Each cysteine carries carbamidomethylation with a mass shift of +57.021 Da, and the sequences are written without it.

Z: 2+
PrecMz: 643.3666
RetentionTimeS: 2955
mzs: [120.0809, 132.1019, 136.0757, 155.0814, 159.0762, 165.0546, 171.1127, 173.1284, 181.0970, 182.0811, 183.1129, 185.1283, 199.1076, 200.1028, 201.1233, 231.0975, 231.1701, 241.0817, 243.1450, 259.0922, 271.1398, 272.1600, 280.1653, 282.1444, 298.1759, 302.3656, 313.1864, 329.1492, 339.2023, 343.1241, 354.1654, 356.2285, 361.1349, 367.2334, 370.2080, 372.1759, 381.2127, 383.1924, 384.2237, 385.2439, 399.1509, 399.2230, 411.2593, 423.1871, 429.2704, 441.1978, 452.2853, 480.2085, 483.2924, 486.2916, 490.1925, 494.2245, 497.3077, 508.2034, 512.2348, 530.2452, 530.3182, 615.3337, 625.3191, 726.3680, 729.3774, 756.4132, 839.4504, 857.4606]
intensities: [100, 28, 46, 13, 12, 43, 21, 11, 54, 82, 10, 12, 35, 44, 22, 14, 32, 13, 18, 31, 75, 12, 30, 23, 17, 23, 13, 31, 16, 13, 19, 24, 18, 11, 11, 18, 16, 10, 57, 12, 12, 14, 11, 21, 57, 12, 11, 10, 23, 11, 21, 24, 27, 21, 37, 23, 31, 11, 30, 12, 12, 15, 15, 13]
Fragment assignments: y1 +L = 132.1019, y2 +V = 231.1701, y4 +PT = 429.2704, y5 +T = 530.3182, b2 +EE = 259.0922, b3 +L = 372.1759, b5 +SA = 530.2452, b7 +II = 756.4132, b8 +T = 857.4606, y4-H2O = 411.2593, b2-H2O = 241.0817, b3-H2O = 354.1654, b4-H2O = 441.1978, b5-H2O = 512.2348, b6-H2O = 625.3191, b8-H2O = 839.4504, a2 = 231.0975, internal-LSA = 272.1600, internal-PTV-H2O = 280.1653, internal-PTV = 298.1759, internal-LSAI = 385.2439, internal-TPTV = 399.2230
Call: EELSAIITPTVL
Match confidence: high, 99%
Mass error: +0.7 ppm
Explained intensity: 31%
Precursor neutral mass: 1284.719 Da
Specificity: one end was not made by the enzyme
Order not fixed by the main ion series: S4-A5, P9-T10

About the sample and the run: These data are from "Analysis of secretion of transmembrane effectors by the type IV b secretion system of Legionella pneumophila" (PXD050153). Taxon: Legionella pneumophila. Protease for the digest: trypsin. Fragment spectra were generated by HCD and measured on Q Exactive.